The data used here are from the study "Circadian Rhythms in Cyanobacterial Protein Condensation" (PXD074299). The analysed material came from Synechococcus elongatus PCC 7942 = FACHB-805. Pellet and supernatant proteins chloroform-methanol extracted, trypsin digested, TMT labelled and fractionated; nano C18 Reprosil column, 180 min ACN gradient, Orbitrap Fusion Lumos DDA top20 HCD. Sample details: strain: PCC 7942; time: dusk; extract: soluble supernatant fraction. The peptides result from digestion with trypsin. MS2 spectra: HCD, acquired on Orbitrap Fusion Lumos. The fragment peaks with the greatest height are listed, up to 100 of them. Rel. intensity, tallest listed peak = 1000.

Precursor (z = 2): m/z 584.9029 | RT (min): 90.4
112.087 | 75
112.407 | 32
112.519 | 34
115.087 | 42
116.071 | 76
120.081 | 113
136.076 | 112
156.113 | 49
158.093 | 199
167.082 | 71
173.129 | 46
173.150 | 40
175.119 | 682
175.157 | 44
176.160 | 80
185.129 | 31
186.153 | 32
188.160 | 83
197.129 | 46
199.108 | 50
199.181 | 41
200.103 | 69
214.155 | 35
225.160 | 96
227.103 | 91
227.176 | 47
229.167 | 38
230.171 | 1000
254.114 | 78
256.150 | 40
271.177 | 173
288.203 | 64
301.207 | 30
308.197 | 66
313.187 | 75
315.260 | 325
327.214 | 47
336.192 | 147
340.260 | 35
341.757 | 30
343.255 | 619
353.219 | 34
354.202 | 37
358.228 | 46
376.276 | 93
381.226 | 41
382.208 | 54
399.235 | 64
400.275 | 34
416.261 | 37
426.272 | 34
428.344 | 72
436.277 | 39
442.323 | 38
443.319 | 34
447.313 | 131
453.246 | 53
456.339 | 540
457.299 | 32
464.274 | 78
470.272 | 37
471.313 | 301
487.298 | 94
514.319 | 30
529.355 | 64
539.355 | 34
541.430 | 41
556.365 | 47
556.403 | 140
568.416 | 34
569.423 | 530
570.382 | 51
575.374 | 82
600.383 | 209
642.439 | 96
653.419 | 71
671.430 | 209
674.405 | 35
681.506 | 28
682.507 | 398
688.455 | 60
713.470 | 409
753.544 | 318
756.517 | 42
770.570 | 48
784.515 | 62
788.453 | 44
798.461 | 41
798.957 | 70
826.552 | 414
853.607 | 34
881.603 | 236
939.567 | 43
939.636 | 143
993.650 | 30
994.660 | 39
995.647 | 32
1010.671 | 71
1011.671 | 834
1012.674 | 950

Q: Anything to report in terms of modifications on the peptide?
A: Yes. On the peptide: a TMT 6/10/11-plex tag on the N-terminus.

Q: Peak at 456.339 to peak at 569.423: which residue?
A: Difference 113.084, in line with leucine or isoleucine (L/I) (residue mass 113.084).

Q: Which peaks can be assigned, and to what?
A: 175.119 -> y1 | 288.203 -> y2 | 416.261 -> y3 | 487.298 -> y4 | 600.383 -> y5 | 713.470 -> y6 | 826.552 -> y7 | 343.255 -> b1 | 456.339 -> b2 | 569.423 -> b3 | 682.507 -> b4 | 753.544 -> b5 | 881.603 -> b6 | 158.093 -> y1-17 | 271.177 -> y2-17 | 399.235 -> y3-17 | 470.272 -> y4-17 | 315.260 -> a1 | 428.344 -> a2 | 541.430 -> a3 | 853.607 -> a6 | 185.129 -> int. LA | 199.181 -> int. LI-28 | 200.103 -> int. AQ | 227.176 -> int. LI | 313.187 -> int. LAQ | 340.260 -> int. LIL | 426.272 -> int. ILAQ | 112.087 -> R-17 immonium | 230.171 -> intact tag

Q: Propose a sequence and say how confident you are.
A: (+229.16)-LLILAQLR [0.99]

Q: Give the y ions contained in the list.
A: y1, y2, y3, y4, y5, y6 and y7.

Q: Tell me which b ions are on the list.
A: b1, b2, b3, b4, b5 and b6.

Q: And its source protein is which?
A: Precorrin decarbocylase (Synpcc7942_0706, Q31QD1), residues 37 to 44 (not unique: other genes encoding it, 1).

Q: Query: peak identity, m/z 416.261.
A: The peak at m/z 416.261 is y3: the last 3 residues (QLR), charge 1+.